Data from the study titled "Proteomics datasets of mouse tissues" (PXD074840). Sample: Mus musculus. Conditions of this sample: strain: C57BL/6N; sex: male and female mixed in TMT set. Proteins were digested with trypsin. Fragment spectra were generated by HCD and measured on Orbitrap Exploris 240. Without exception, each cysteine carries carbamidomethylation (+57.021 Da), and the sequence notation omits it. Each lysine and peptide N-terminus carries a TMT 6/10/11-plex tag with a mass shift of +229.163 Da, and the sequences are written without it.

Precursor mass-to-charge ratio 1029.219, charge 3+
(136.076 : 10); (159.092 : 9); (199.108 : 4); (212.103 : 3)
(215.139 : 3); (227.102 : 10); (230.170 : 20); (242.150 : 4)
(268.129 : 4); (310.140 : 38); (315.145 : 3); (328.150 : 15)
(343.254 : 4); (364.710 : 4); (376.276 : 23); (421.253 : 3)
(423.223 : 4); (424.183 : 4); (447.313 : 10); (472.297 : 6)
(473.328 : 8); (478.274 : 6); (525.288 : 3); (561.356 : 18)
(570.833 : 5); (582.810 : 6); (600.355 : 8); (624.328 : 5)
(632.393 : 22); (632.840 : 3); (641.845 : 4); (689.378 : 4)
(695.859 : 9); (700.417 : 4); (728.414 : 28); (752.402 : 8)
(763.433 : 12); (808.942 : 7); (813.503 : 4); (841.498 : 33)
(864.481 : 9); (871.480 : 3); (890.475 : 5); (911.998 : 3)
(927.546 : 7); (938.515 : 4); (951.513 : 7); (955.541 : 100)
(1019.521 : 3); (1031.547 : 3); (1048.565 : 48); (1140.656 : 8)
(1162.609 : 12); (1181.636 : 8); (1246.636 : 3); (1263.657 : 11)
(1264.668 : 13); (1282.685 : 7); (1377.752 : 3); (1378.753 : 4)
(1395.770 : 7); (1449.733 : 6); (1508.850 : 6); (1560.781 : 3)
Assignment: IEQQLNPETLLQWTNPSTMANAK, probability 0.99
Mods: only the fixed ones; Protein: Serpin B5 (Serpinb5, P70124); Protein positions: 246-268; Organism: Mus musculus; Precursor neutral mass: 3084.635 Da; Stretches of unproven order: P7-E8
Marked peaks:
(136.076 : 10) [unassigned]; (159.092 : 9) [imm W]; (199.108 : 4) [internal-PE-CO]; (212.103 : 3) [internal-NP]
(215.139 : 3) [internal-TL]; (227.102 : 10) [internal-PE]; (230.170 : 20) [intact tag]; (242.150 : 4) [internal-QL]
(268.129 : 4) [unassigned]; (310.140 : 38) [internal-PET-H2O]; (315.145 : 3) [internal-QW]; (328.150 : 15) [internal-PET]
(343.254 : 4) [b1]; (364.710 : 4) [unassigned]; (376.276 : 23) [y1]; (421.253 : 3) [unassigned]
(423.223 : 4) [unassigned]; (424.183 : 4) [unassigned]; (447.313 : 10) [y2]; (472.297 : 6) [b2]
(473.328 : 8) [unassigned]; (478.274 : 6) [unassigned]; (525.288 : 3) [unassigned]; (561.356 : 18) [y3]
(570.833 : 5) [unassigned]; (582.810 : 6) [unassigned]; (600.355 : 8) [b3]; (624.328 : 5) [unassigned]
(632.393 : 22) [y4]; (632.840 : 3) [unassigned]; (641.845 : 4) [unassigned]; (689.378 : 4) [unassigned]
(695.859 : 9) [unassigned]; (700.417 : 4) [a4]; (728.414 : 28) [b4]; (752.402 : 8) [unassigned]
(763.433 : 12) [y5]; (808.942 : 7) [unassigned]; (813.503 : 4) [a5]; (841.498 : 33) [b5]
(864.481 : 9) [y6]; (871.480 : 3) [unassigned]; (890.475 : 5) [unassigned]; (911.998 : 3) [unassigned]
(927.546 : 7) [a6]; (938.515 : 4) [b6-NH3]; (951.513 : 7) [y7]; (955.541 : 100) [b6]
(1019.521 : 3) [unassigned]; (1031.547 : 3) [y8-NH3]; (1048.565 : 48) [y8]; (1140.656 : 8) [unassigned]
(1162.609 : 12) [y9]; (1181.636 : 8) [b8]; (1246.636 : 3) [y10-NH3]; (1263.657 : 11) [y10]
(1264.668 : 13) [b9-H2O]; (1282.685 : 7) [b9]; (1377.752 : 3) [b10-H2O]; (1378.753 : 4) [b10-NH3]
(1395.770 : 7) [b10]; (1449.733 : 6) [y11]; (1508.850 : 6) [b11]; (1560.781 : 3) [y12-NH3]